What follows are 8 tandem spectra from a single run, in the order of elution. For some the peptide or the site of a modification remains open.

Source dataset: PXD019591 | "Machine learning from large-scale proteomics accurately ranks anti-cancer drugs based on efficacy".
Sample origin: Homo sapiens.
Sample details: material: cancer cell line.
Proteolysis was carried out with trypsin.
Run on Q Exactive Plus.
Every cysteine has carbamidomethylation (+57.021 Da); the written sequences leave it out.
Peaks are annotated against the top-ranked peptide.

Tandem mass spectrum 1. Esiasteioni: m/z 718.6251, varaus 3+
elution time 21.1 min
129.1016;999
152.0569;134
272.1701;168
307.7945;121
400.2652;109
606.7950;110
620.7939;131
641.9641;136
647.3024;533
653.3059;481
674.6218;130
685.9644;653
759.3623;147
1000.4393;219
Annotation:
272.1701 → y2
400.2652 → y3
685.9644 → parent-H3PO4^3+
759.3623 → y6
1000.4393 → y9-H3PO4
Candidates, best first:
1. KSSS[Phospho]ISEEKGDS[Phospho]DDEKPR [0.15]
2. KSSSIS[Phospho]EEKGDS[Phospho]DDEKPR [0.15]
3. KSS[Phospho]SISEEKGDS[Phospho]DDEKPR [0.15]
4. KS[Phospho]SSISEEKGDS[Phospho]DDEKPR [0.10]
5. something else [0.45]
The doubt is over which residue is modified.

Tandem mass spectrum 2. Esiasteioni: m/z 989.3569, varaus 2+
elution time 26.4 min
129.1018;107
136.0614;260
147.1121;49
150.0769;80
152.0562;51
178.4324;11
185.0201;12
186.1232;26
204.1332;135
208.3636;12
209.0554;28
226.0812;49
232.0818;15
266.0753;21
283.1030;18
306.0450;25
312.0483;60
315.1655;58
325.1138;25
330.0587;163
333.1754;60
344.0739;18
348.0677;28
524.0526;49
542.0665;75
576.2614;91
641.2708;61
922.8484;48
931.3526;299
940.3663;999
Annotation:
129.1018 → y1-H2O
147.1121 → y1
186.1232 → y2-H2O
204.1332 → y2
209.0554 → b2-NH3
226.0812 → b2
266.0753 → b3-NH3
283.1030 → b3
315.1655 → y3-H2O
333.1754 → y3
576.2614 → y5
641.2708 → y11-H3PO4^2+
940.3663 → parent-H3PO4^2+
Candidates, best first:
1. [Gln->pyro-Glu]-QNGSNDS[Phospho]DRYSDNEEGK [0.45]
2. [Gln->pyro-Glu]-QNGSNDSDRYS[Phospho]DNEEGK [0.40]
3. something else [0.15]
The doubt is over which residue is modified.

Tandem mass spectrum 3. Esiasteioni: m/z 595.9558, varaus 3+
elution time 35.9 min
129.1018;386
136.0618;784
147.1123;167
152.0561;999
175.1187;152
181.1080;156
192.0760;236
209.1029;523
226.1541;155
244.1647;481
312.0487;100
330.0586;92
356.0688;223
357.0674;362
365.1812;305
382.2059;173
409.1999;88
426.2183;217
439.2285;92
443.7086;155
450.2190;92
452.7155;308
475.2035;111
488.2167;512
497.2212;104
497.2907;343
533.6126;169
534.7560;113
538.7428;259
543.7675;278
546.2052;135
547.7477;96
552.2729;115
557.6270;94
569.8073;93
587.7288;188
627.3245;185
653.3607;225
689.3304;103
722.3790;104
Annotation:
129.1018 → y1-H2O
147.1123 → y1
181.1080 → a2
209.1029 → b2
226.1541 → y2-H2O
244.1647 → y2
409.1999 → b7^2+
443.7086 → b8-H2O^2+
452.7155 → b8^2+
543.7675 → b10-H3PO4^2+
552.2729 → b5
689.3304 → b6
Candidates, best first:
1. AHETLHQSLS[Phospho]LASSPK [0.45]
2. AHETLHQSLSLASS[Phospho]PK [0.25]
3. AHETLHQS[Phospho]LSLASSPK [0.20]
4. AHETLHQSLSLAS[Phospho]SPK [0.05]
The doubt is over which residue is modified.

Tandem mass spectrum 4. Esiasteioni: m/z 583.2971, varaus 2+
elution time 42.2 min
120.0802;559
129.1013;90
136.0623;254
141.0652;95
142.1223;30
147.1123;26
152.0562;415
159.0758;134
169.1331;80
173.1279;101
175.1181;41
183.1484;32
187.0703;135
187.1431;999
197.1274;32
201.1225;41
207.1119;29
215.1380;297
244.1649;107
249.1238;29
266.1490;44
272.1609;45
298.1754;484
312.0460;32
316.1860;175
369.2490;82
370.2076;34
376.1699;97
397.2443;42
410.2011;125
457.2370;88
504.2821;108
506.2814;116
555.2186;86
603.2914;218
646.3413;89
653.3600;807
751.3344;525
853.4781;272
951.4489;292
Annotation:
129.1013 → y1-H2O
147.1123 → y1
173.1279 → internal TV-CO
187.1431 → a2
197.1274 → b2-H2O
201.1225 → internal TV
215.1380 → b2
244.1649 → y2
298.1754 → b3-H2O
316.1860 → b3
370.2076 → y4-H3PO4
376.1699 → y7^2+
397.2443 → b4-H2O
457.2370 → y5-H3PO4
555.2186 → y5
653.3600 → y7-H3PO4
751.3344 → y7
853.4781 → y9-H3PO4
951.4489 → y9
Candidates, best first:
1. TITVPVSGS[Phospho]PK [0.80]
2. TITVPVS[Phospho]GSPK [0.20]
The doubt is over which residue is modified.

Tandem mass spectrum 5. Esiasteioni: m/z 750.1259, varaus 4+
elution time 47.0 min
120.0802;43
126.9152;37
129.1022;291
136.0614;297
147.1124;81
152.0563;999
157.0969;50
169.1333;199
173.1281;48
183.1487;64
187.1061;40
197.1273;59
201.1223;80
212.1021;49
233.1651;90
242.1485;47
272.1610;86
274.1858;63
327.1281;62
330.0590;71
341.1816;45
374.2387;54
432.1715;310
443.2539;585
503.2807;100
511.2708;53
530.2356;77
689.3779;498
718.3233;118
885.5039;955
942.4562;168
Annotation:
129.1022 → y1-H2O
147.1124 → y1
169.1333 → internal PV-CO
187.1061 → internal VS
197.1273 → internal PV
341.1816 → b9^3+
374.2387 → y3
443.2539 → y8^2+
503.2807 → y4
511.2708 → b9^2+
689.3779 → y6
885.5039 → y8
Candidates, best first:
1. VKEEHLDVASPDKASS[Phospho]PELPVSVENIK [0.30]
2. VKEEHLDVAS[Phospho]PDKASSPELPVSVENIK [0.20]
3. VKEEHLDVASPDKAS[Phospho]SPELPVSVENIK [0.10]
4. something else [0.40]
The doubt is over which residue is modified.

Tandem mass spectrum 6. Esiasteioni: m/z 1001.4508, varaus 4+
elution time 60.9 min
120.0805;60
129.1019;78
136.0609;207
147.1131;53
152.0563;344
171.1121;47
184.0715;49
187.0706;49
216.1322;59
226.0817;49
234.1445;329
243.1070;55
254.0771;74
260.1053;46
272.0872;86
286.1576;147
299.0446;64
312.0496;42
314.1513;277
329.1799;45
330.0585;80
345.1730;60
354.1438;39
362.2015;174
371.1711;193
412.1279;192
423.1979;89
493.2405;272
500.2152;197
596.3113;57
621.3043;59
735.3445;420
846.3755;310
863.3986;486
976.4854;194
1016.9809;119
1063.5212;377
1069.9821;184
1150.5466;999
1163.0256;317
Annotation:
120.0805 → imm F
129.1019 → y1-H2O
147.1131 → y1
171.1121 → internal IG
187.0706 → internal GE
216.1322 → y2-H2O
234.1445 → y2
243.1070 → internal QN
260.1053 → internal QM
299.0446 → b2
314.1513 → b3-H3PO4
329.1799 → internal SIQ
345.1730 → y3-NH3
362.2015 → y3
371.1711 → b4-H3PO4
412.1279 → b3
423.1979 → y7-H2O^2+
493.2405 → y4
500.2152 → b5-H3PO4
621.3043 → y5
735.3445 → y6
846.3755 → y7-NH3
863.3986 → y7
976.4854 → y8
1016.9809 → b20-H3PO4^2+
1063.5212 → y9
1150.5466 → y10
Candidates, best first:
1. S[Phospho]MIGEPTNFVHTAHVGSGDLFSGMNSVSSIQNQMQSK [0.85]
2. something else [0.15]
Precursor mass error: -0.2 ppm
Matched intensity: 76%

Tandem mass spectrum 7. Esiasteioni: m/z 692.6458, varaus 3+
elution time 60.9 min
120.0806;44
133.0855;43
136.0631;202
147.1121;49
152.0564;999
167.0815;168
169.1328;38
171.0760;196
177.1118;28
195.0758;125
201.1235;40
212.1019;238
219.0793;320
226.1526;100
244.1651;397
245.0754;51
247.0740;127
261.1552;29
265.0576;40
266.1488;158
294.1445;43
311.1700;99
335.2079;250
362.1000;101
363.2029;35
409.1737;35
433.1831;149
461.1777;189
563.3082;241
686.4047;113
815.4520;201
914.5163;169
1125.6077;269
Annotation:
147.1121 → y1
219.0793 → a2
226.1526 → y2-H2O
244.1651 → y2
247.0740 → b2
311.1700 → internal VPN
362.1000 → b3
461.1777 → internal PS[Phospho]PV
563.3082 → y10^2+
686.4047 → y6
815.4520 → y7
914.5163 → y8
1125.6077 → y10
Candidates, best first:
1. DMDEPS[Phospho]PVPNVEEVTLPK [0.90]
Precursor mass error: -0.7 ppm
Matched intensity: 45%

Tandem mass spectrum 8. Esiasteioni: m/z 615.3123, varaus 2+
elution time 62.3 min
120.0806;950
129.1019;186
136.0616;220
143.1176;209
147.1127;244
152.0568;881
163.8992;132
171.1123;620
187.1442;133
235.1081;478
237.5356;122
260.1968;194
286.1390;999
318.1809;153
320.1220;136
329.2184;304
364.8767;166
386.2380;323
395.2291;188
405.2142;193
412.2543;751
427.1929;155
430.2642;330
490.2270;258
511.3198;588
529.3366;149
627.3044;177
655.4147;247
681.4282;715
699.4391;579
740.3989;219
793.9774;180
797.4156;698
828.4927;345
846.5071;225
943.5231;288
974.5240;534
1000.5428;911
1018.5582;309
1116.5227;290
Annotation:
120.0806 → imm F
129.1019 → y1-H2O
143.1176 → a2
147.1127 → y1
171.1123 → b2
260.1968 → y2
286.1390 → b3
318.1809 → internal FGL
320.1220 → internal GDF
329.2184 → y3-H3PO4
427.1929 → y3
430.2642 → y4-H3PO4
490.2270 → b5
529.3366 → y5-H3PO4
627.3044 → y5
699.4391 → y7-H3PO4
740.3989 → y6
797.4156 → y7
846.5071 → y8-H3PO4
1018.5582 → y10-H3PO4
1116.5227 → y10
Candidates, best first:
1. IGDFGLVTS[Phospho]LK [0.98]
Precursor mass error: -0.3 ppm
Matched intensity: 50%